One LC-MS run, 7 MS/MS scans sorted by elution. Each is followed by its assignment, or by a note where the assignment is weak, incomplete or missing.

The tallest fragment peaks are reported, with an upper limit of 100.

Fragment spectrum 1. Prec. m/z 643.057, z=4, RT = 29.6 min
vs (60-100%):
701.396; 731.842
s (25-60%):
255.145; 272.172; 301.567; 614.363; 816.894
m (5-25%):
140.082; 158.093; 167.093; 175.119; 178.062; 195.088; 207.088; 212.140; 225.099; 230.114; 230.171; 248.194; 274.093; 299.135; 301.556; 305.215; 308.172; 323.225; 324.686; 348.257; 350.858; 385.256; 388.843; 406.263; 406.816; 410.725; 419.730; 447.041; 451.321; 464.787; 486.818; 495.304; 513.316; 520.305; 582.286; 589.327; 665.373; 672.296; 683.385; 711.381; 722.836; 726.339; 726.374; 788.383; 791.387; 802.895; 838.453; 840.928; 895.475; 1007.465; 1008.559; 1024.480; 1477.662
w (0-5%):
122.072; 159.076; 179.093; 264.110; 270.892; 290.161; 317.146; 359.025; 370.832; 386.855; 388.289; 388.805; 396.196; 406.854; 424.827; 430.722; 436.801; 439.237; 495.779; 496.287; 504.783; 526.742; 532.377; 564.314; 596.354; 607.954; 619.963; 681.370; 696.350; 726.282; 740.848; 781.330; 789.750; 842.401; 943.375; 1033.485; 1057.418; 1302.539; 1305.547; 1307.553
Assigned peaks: 158.093 y1-NH3 | 167.093 GH-CO internal | 175.119 y1 | 195.088 GH internal | 207.088 HS-H2O internal | 225.099 HS internal | 230.114 TQ internal | 255.145 y2-NH3 | 272.172 y2 | 299.135 STQ-H2O internal | 305.215 whole tag | 308.172 LGH internal | 317.146 STQ internal | 385.256 y3 | 406.263 b1 | 410.725 y7-H2O²⁺ | 419.730 y7²⁺ | 439.237 y8-H2O²⁺ | 495.304 y4-H2O | 495.779 y9-H2O²⁺ | 496.287 y4-NH3 | 504.783 y9²⁺ | 513.316 y4 | 520.305 b2 | 582.286 b8-H3PO4²⁺ | 589.327 b3-H3PO4 | 596.354 y5-H2O | 614.363 y5 | 683.385 y6-H2O | 701.396 y6 | 731.842 b11-H3PO4²⁺ | 788.383 b12-H3PO4²⁺ | 791.387 b5-H3PO4 | 816.894 b13-H3PO4²⁺ | 838.453 y7 | 895.475 y8 | 1007.465 b7-H3PO4 | 1008.559 y9
Call: (+304.21)-TNS(+79.97)SDSERSPDLGHSTQIPR as its M+1 isotope
Estimated confidence: medium
Other candidates: (+304.21)-TNSS(+79.97)DSERSPDLGHSTQIPR as its M+1 isotope [very low]
Measured neutral mass: 2568.199 Da (M+1 peak)

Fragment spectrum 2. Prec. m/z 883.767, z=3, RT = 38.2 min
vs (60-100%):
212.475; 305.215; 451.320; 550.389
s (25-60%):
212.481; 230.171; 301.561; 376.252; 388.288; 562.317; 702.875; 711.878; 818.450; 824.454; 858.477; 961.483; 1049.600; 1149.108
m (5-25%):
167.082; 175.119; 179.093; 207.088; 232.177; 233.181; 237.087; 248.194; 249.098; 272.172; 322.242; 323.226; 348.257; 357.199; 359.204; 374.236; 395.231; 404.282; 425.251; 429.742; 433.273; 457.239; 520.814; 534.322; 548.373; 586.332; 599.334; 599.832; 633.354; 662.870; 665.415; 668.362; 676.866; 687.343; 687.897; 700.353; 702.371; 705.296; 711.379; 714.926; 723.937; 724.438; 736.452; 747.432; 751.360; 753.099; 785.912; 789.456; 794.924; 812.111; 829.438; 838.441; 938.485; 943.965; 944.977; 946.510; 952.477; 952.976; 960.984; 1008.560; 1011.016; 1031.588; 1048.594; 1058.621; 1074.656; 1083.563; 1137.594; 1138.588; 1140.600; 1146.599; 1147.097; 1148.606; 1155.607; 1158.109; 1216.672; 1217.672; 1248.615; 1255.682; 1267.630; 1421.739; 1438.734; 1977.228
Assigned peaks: 305.215 whole tag | 348.257 a1 | 376.252 b1 | 395.231 b5²⁺ | 429.742 b6-H3PO4²⁺ | 433.273 b2 | 451.320 y1 | 534.322 a3 | 550.389 y2 | 562.317 b3 | 599.334 b9-H3PO4²⁺ | 599.832 b9-H3PO4²⁺ 13C | 633.354 b4 | 665.415 y3 | 736.452 y4 | 751.360 b11-H3PO4²⁺ | 789.456 b5 | 858.477 b6-H3PO4 | 1048.594 y7 | 1049.600 y7 13C
Call: (+304.21)-AGEARS(+79.97)PLEHS(+79.97)PSQADVK(+304.21) as its M+2 isotope
Estimated confidence: high
PTMs: a TMTpro tag on the N-terminus, phosphorylation on S6, phosphorylation on S11 and a TMTpro tag on K18
Measured neutral mass: 2648.279 Da (M+2 peak)

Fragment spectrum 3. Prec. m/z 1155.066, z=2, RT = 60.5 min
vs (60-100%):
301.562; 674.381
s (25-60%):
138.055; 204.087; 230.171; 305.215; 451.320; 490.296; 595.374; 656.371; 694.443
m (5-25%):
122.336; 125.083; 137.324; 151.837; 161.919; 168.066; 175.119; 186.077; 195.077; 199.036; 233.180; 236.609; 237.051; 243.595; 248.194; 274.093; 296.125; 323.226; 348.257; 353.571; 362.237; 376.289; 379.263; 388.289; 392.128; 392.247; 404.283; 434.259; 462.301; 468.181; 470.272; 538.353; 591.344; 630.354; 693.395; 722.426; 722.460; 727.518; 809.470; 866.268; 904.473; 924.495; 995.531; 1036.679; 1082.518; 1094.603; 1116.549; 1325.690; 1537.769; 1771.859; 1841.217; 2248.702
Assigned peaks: 305.215 whole tag | 362.237 b1 | 451.320 y1 | 462.301 a2 | 490.296 b2 | 538.353 y2 | 591.344 b3 | 595.374 y3 | 674.381 b4-H2O | 694.443 y4 | 809.470 y5 | 904.473 b6 | 924.495 y6 | 995.531 y7 | 1094.603 y8 | 1116.549 b8-H3PO4
Call: (+304.21)-GQTTPDT(+79.97)EVADDVGSK(+304.21) as its M+1 isotope
Estimated confidence: low
Other candidates: (+304.21)-GQTT(+79.97)PDTEVADDVGSK(+304.21) as its M+1 isotope [low]
Measured neutral mass: 2308.117 Da (M+1 peak)

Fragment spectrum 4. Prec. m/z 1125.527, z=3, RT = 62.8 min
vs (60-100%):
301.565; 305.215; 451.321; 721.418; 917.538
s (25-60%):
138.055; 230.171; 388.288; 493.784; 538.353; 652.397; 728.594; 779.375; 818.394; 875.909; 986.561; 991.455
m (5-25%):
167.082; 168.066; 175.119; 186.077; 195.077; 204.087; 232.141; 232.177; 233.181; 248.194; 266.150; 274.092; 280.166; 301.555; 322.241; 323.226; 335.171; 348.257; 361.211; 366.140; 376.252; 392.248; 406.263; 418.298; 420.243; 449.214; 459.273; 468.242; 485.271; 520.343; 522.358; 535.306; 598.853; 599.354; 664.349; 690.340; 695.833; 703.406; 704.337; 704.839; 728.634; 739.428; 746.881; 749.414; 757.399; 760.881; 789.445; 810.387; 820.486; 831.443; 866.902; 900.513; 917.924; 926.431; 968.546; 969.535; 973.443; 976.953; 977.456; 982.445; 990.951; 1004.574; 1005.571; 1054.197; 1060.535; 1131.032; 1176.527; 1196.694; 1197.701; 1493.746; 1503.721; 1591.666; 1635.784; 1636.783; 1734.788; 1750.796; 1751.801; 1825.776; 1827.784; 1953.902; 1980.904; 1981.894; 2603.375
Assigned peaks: 305.215 whole tag | 361.211 y4-H3PO4²⁺ | 406.263 b1 | 451.321 y1 | 459.273 y6-H3PO4²⁺ | 468.242 b5²⁺ | 520.343 y2-H2O | 535.306 b2 | 538.353 y2 | 652.397 y3 | 664.349 b3 | 704.337 b9²⁺ | 704.839 b9²⁺ 13C | 721.418 y4-H3PO4 | 760.881 b10²⁺ | 779.375 b4 | 818.394 b11²⁺ | 820.486 y5-H3PO4 | 866.902 b12-H2O²⁺ | 875.909 b12²⁺ | 917.538 y6-H3PO4 | 917.924 b13-NH3²⁺ | 926.431 b13²⁺ | 982.445 b14-NH3²⁺ | 990.951 b14²⁺ | 991.455 b14²⁺ 13C | 1503.721 b10-NH3 | 1635.784 b11 | 1636.783 b11 13C | 1750.796 b12 | 1751.801 b12 13C | 1980.904 b14 | 1981.894 b14 13C
Call: (+304.21)-TEEDRENTQIDDTEPLS(+79.97)PVS(+79.97)NSK(+304.21) as its M+2 isotope
Estimated confidence: high
PTMs: a TMTpro tag on the N-terminus, phosphorylation on S17, phosphorylation on S20 and a TMTpro tag on K23
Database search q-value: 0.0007
Measured neutral mass: 3373.559 Da (M+2 peak)

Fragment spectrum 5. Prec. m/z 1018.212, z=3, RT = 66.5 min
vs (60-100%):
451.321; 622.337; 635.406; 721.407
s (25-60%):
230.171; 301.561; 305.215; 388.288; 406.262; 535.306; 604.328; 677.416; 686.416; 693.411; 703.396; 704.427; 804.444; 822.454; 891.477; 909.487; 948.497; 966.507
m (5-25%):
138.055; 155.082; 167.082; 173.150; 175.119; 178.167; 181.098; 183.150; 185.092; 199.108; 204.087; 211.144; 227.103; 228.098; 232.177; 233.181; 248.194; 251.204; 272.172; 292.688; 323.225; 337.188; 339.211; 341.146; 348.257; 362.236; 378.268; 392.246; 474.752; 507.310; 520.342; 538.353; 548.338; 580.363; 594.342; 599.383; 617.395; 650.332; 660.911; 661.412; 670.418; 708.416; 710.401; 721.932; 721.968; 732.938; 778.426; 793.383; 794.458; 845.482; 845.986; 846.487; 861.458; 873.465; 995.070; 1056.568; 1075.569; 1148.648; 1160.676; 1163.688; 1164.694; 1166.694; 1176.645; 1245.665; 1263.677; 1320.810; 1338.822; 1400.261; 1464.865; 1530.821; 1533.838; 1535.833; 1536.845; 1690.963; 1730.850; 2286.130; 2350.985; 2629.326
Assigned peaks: 155.082 GP internal | 167.082 SP-H2O internal | 183.150 PL-CO internal | 185.092 SP internal | 199.108 PE-CO internal | 211.144 PL internal | 227.103 PE internal | 305.215 whole tag | 378.268 a1 | 406.262 b1 | 451.321 y1 | 507.310 a2 | 520.342 y2-H2O | 535.306 b2 | 538.353 y2 | 594.342 a3 | 604.328 b3-H2O | 617.395 y3-H2O | 622.337 b3 | 635.406 y3 | 660.911 y7-H3PO4²⁺ | 661.412 y7-H3PO4²⁺ 13C | 693.411 a4 | 703.396 b4-H2O | 704.427 y4-H3PO4 | 721.407 b4 | 732.938 y9-H3PO4²⁺ | 794.458 a5 | 804.444 b5-H2O | 822.454 b5 | 845.986 y11-H3PO4²⁺ | 846.487 y11-H3PO4²⁺ 13C | 891.477 b6-H2O | 909.487 b6 | 948.497 b7-H2O | 966.507 b7 | 1148.648 a9 | 1176.645 b9 | 1245.665 b10-H2O | 1263.677 b10 | 1320.810 y7-H3PO4 | 1464.865 y9-H3PO4 | 1690.963 y11-H3PO4 | 2629.326 y20-NH3
Call: (+304.21)-TESVTSGPLSPEGSPSK(+304.21)S(+79.97)PSK(+304.21) as its M+1 isotope
Estimated confidence: fairly high
PTMs: a TMTpro tag on the N-terminus, a TMTpro tag on K17, phosphorylation on S18 and a TMTpro tag on K21
Measured neutral mass: 3051.614 Da (M+1 peak)

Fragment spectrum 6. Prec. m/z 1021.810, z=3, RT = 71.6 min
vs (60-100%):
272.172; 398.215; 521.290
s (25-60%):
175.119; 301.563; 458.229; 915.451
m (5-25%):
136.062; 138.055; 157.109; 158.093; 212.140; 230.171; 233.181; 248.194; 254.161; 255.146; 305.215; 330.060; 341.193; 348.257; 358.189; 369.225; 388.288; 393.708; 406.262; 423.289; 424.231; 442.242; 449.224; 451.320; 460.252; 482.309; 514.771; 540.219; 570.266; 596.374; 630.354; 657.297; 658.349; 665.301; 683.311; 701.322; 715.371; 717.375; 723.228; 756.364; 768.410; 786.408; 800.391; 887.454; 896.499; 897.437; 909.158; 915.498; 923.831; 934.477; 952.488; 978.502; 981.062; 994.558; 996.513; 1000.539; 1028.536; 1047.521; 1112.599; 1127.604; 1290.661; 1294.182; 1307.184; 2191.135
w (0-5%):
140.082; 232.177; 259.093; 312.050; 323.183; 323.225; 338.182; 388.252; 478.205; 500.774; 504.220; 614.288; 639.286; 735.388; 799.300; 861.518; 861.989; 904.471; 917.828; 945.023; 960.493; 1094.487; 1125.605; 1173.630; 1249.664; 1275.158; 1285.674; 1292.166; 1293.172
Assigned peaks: 157.109 y1-H2O | 158.093 y1-NH3 | 175.119 y1 | 254.161 y2-H2O | 255.146 y2-NH3 | 272.172 y2 | 305.215 whole tag | 341.193 y3-H3PO4 | 358.189 b4²⁺ | 393.708 b5²⁺ | 406.262 b1 | 442.242 y4-H3PO4 | 449.224 b6-H2O²⁺ | 458.229 b6²⁺ | 514.771 b7²⁺ | 521.290 b2 | 540.219 y4 | 614.288 y6-H3PO4 | 630.354 a3 | 658.349 b3 | 701.322 y7-H3PO4 | 715.371 b4 | 786.408 b5 | 799.300 y7 | 800.391 y8-H3PO4 | 887.454 a6 | 897.437 b6-H2O | 915.451 b6 | 996.513 y10-H3PO4 | 1000.539 a7 | 1028.536 b7 | 1094.487 y10 | 1127.604 b8
Call: (+304.21)-TDHGAEIVY(+79.97)K(+304.21)S(+79.97)PVVSGDTS(+79.97)PR
Estimated confidence: fairly high
PTMs: a TMTpro tag on the N-terminus, phosphorylation on Y9, a TMTpro tag on K10, phosphorylation on S11 and phosphorylation on S19
Measured neutral mass: 3062.408 Da

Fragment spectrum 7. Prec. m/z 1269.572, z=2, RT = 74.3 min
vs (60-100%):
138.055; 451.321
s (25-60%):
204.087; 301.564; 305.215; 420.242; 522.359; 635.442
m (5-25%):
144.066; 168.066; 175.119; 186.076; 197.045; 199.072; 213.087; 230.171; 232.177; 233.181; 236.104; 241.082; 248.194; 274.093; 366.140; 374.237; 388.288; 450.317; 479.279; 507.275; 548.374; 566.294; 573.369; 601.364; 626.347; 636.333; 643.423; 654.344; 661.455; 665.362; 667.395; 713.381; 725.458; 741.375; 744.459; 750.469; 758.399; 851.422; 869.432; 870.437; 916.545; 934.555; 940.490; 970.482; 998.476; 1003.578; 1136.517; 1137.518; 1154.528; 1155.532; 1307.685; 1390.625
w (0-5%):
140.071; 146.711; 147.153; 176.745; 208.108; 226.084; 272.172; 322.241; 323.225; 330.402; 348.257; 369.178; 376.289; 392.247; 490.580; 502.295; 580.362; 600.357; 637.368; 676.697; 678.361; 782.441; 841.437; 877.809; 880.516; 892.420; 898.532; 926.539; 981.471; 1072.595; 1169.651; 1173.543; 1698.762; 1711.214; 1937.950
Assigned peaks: 305.215 whole tag | 392.247 a1 | 420.242 b1 | 451.321 y1 | 479.279 a2 | 507.275 b2 | 522.359 y2 | 626.347 a3 | 635.442 y3 | 636.333 b3-H2O | 654.344 b3 | 713.381 a4 | 741.375 b4 | 750.469 y4 | 841.437 a5 | 851.422 b5-H2O | 869.432 b5 | 870.437 b5 13C | 916.545 y6-H2O | 934.555 y6 | 970.482 a6 | 998.476 b6 | 1003.578 y7-H3PO4 | 1154.528 b8-H3PO4 | 1155.532 b8-H3PO4 13C
Call: (+304.21)-DSFSQESS(+79.97)PSS(+79.97)PSDLAK(+304.21) as its M+1 isotope
Estimated confidence: low
Other candidates: (+304.21)-DSFSQES(+79.97)SPSS(+79.97)PSDLAK(+304.21) as its M+1 isotope [very low]; (+304.21)-DSFSQESSPS(+79.97)S(+79.97)PSDLAK(+304.21) as its M+1 isotope [very low]
Measured neutral mass: 2537.129 Da (M+1 peak)

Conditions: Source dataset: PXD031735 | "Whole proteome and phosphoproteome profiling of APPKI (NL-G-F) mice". Sample: Mus musculus. Experimental condition: material: brain. The proteins underwent trypsin digestion. Fragment spectra were generated by HCD and measured on Q Exactive HF.